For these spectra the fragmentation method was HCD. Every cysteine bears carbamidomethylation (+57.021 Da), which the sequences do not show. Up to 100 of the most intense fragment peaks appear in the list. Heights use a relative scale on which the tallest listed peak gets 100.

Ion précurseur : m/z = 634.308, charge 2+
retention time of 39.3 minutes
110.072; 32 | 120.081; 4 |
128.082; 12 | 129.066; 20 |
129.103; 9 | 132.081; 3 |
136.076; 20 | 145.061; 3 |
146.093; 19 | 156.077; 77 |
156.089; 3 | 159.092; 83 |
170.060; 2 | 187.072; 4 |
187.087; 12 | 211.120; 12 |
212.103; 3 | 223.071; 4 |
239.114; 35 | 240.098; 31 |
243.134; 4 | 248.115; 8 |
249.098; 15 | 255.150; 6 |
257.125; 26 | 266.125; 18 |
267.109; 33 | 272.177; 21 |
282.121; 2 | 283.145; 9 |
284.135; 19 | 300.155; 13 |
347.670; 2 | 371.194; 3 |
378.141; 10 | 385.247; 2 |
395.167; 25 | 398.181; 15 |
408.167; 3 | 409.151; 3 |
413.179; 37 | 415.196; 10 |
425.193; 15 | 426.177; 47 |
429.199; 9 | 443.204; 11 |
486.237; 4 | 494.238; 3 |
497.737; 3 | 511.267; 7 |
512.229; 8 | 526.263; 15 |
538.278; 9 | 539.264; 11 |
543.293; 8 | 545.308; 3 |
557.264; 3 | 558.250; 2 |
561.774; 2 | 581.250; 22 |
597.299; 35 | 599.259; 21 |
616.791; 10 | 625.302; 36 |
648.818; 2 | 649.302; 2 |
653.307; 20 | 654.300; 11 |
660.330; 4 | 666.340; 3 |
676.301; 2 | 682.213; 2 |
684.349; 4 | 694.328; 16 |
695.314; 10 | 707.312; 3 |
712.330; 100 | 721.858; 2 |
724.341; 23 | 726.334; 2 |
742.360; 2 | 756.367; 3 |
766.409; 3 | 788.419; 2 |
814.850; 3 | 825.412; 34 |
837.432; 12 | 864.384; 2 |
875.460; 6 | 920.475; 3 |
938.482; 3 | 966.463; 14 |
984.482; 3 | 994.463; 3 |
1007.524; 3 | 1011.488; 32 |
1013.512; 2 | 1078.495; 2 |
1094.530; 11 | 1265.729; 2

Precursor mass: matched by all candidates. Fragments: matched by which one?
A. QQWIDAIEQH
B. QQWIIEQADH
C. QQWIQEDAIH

Option A, QQWIDAIEQH.

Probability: 0.99
Peak annotations: 156.077 y1 | 284.135 y2 | 413.179 y3 | 526.263 y4 | 597.299 y5 | 712.330 y6 | 825.412 y7 | 1011.488 y8 | 257.125 b2 | 443.204 b3 | 742.360 b6 | 984.482 b8 | 266.125 y2-18 | 267.109 y2-17 | 395.167 y3-18 | 994.463 y8-17 | 497.737 y8-17^2 | 239.114 b2-18 | 240.098 b2-17 | 425.193 b3-18 | 426.177 b3-17 | 538.278 b4-18 | 539.264 b4-17 | 653.307 b5-18 | 724.341 b6-18 | 837.432 b7-18 | 966.463 b8-18 | 1094.530 b9-18 | 625.302 precursor-18^2 | 187.072 internal DA | 243.134 internal IE | 300.155 internal IDA | 371.194 internal IEQ | 415.196 internal WID | 429.199 internal DAIE | 486.237 internal WIDA | 110.072 immonium H | 159.092 immonium W